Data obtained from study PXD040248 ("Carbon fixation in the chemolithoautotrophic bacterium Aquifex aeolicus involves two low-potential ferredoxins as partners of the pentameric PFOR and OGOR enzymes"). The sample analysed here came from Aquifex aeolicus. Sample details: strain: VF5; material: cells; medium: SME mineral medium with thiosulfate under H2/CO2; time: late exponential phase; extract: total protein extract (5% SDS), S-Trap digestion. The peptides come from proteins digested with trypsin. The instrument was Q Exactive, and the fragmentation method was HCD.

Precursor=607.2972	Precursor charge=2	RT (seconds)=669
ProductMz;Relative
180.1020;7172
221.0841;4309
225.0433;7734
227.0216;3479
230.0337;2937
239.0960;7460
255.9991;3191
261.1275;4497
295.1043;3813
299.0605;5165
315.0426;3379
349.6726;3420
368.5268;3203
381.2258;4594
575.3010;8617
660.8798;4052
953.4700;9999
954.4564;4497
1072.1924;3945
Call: LM[+15.9949]GEEEKPHK
Estimated confidence: possible, 60%
Alternatives: -
Precursor neutral mass: 1212.580 Da
Fragment assignments:
y3	381.2258
y8	953.4700
b2	261.1275
parent-CH4SO++	575.3010